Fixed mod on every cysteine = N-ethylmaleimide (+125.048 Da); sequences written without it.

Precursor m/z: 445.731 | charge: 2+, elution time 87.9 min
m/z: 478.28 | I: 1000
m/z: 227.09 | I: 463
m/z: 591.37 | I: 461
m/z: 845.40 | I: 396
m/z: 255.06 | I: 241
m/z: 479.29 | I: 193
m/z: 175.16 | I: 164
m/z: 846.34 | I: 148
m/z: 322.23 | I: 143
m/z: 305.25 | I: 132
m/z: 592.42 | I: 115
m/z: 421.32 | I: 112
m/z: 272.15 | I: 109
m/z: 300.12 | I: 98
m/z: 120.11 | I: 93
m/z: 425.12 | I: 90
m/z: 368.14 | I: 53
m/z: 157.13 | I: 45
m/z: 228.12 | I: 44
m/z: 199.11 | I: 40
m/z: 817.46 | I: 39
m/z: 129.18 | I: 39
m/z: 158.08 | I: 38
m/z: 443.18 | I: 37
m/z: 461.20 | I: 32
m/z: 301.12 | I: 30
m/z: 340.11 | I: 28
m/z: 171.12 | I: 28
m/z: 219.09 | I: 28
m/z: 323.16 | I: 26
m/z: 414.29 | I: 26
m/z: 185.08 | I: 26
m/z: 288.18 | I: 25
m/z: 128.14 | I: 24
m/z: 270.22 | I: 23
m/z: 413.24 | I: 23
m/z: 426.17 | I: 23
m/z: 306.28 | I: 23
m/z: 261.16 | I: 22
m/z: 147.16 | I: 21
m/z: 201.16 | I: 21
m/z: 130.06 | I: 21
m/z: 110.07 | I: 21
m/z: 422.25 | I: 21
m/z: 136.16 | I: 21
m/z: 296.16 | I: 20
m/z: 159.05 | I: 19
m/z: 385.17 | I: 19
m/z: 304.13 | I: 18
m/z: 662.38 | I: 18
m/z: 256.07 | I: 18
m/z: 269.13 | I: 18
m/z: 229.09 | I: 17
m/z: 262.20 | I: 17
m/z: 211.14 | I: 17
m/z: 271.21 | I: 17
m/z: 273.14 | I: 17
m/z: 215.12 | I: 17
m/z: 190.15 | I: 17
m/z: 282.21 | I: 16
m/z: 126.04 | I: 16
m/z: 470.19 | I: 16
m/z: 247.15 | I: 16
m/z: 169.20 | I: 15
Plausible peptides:
#1 CALGVFR: 0.99
Modified residues: only the fixed ones
Explained intensity: 54%
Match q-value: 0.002
Measured neutral mass: 889.447 Da
Stretches of unproven order: C1-A2
What each peak is: 175.16 is y1, 322.23 is y2, 421.32 is y3, 478.28 is y4, 591.37 is y5, 300.12 is b2, 413.24 is b3, 470.19 is b4, 157.13 is y1-H2O, 305.25 is y2-NH3, 461.20 is y4-NH3, 201.16 is a1, 272.15 is a2, 120.11 is F immonium, 422.25 is y3 13C, 479.29 is y4 13C, 592.42 is y5 13C

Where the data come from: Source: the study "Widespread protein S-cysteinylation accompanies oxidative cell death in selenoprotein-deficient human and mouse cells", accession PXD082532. Species listed for the study: Homo sapiens and Mus musculus. The sample: extract: in-gel tryptic digest. The protease here was trypsin. The fragmentation method was HCD, and the measurements were made on Orbitrap Fusion Lumos. Low-resolution MS/MS; allow 0.5 m/z on fragment masses.